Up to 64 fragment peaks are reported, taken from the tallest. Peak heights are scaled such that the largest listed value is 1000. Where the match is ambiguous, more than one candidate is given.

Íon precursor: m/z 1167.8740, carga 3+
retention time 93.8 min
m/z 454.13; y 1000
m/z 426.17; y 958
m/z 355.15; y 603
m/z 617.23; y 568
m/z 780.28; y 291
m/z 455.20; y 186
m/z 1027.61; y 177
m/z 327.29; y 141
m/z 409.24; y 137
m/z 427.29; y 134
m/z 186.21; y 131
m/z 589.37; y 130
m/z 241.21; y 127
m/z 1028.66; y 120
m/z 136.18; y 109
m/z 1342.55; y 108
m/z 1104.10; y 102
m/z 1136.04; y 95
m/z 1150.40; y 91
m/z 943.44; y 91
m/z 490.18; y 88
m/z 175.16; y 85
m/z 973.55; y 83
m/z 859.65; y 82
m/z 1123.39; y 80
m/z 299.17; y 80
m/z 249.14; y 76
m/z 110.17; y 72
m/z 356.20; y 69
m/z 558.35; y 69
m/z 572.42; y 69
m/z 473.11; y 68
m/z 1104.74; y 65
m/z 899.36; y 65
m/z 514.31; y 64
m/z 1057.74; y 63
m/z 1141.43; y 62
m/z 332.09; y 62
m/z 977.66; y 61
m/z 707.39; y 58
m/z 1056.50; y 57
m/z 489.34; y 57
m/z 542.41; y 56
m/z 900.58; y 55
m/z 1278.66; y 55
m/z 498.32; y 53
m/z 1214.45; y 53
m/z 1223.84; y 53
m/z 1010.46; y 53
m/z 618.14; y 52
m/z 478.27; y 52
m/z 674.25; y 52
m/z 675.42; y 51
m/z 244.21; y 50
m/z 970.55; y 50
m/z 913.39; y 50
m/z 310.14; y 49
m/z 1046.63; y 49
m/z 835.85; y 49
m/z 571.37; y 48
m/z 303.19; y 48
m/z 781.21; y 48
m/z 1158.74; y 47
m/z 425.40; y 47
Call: [Gln->pyro-Glu]-QENVYYYITTLNENYHM[Oxidation]PAMPAGAEEGIRK [0.50]; else [Gln->pyro-Glu]-QENVYYYITTLNENYHMPAM[Oxidation]PAGAEEGIRK [0.40]
Localization is not certain.
Observed mass: 3500.600 Da
Peak annotations for the first candidate:
m/z 454.13; y 1000; id b4
m/z 426.17; y 958; id a4
m/z 355.15; y 603; id b3
m/z 617.23; y 568; id b5
m/z 780.28; y 291; id b6
m/z 455.20; y 186; id b4 isotope
m/z 1027.61; y 177; id y10
m/z 327.29; y 141; id a3
m/z 409.24; y 137; id ?
m/z 427.29; y 134; id ?
m/z 186.21; y 131; id ?
m/z 589.37; y 130; id a5
m/z 241.21; y 127; id b2
m/z 1028.66; y 120; id y10 isotope
m/z 136.18; y 109; id immonium Y
m/z 1342.55; y 108; id ?
m/z 1104.10; y 102; id ?
m/z 1136.04; y 95; id ?
m/z 1150.40; y 91; id ?
m/z 943.44; y 91; id b7
m/z 490.18; y 88; id ?
m/z 175.16; y 85; id ?
m/z 973.55; y 83; id ?
m/z 859.65; y 82; id y8
m/z 1123.39; y 80; id ?
m/z 299.17; y 80; id ?
m/z 249.14; y 76; id ?
m/z 110.17; y 72; id immonium H
m/z 356.20; y 69; id b3 isotope
m/z 558.35; y 69; id ?
m/z 572.42; y 69; id ?
m/z 473.11; y 68; id ?
m/z 1104.74; y 65; id ?
m/z 899.36; y 65; id ?
m/z 514.31; y 64; id y10(2+)
m/z 1057.74; y 63; id ?
m/z 1141.43; y 62; id ?
m/z 332.09; y 62; id ?
m/z 977.66; y 61; id ?
m/z 707.39; y 58; id ?
m/z 1056.50; y 57; id b8
m/z 489.34; y 57; id ?
m/z 542.41; y 56; id ?
m/z 900.58; y 55; id ?
m/z 1278.66; y 55; id ?
m/z 498.32; y 53; id ?
m/z 1214.45; y 53; id ?
m/z 1223.84; y 53; id y22(2+)
m/z 1010.46; y 53; id y10-NH3
m/z 618.14; y 52; id b5 isotope
m/z 478.27; y 52; id ?
m/z 674.25; y 52; id ?
m/z 675.42; y 51; id ?
m/z 244.21; y 50; id ?
m/z 970.55; y 50; id ?
m/z 913.39; y 50; id ?
m/z 310.14; y 49; id ?
m/z 1046.63; y 49; id ?
m/z 835.85; y 49; id ?
m/z 571.37; y 48; id ?
m/z 303.19; y 48; id y2
m/z 781.21; y 48; id b6 isotope
m/z 1158.74; y 47; id y11
m/z 425.40; y 47; id ?

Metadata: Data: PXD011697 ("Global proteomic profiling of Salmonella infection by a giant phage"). Sample conditions: organism: Salmonella enterica serovar Typhimurium; material: cells; medium: M9CA medium with glucose. Protease: trypsin. Acquisition instrument: Orbitrap Fusion Lumos. Fragment masses are of low resolution, good to about 0.5 m/z.